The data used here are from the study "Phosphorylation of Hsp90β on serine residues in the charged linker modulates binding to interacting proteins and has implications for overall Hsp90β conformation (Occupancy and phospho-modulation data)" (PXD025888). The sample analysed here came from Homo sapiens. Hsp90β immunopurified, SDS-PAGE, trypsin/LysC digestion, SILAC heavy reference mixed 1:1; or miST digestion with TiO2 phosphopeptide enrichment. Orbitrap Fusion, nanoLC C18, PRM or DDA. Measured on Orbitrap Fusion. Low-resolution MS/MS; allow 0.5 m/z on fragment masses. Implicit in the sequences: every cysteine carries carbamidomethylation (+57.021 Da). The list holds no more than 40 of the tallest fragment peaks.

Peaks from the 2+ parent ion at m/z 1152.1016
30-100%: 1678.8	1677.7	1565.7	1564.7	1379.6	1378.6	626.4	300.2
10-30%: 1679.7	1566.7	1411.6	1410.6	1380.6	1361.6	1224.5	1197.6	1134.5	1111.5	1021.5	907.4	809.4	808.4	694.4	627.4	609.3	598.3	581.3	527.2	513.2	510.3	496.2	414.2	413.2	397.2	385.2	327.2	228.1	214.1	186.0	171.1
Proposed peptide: LGEINVIGEPFLNVNCEHIK[Label:13C(6)15N(2)] 0.99
Modifications: a heavy SILAC label on K20; Monoisotopic mass: 2302.1871 Da; Backbone bonds with an ion: 12 of 19; Neutral mass: 2302.189 Da; Order taken from the database: L1-G2, G8-E9, P10-F11, C16-K20
Identified fragments: 171.1 b2, 300.2 b3, 385.2 a4, 413.2 b4, 510.3 b5-NH3, 527.2 b5, 598.3 a6, 609.3 b6-NH3, 626.4 b6, 627.4 b6 isotope, 694.4 y5, 808.4 y6, 907.4 y7, 1021.5 y8, 1134.5 y9, 1361.6 y11-NH3, 1378.6 y11, 1379.6 y11 isotope, 1564.7 y13, 1565.7 y13 isotope, 1677.7 y14, 1678.8 y14 isotope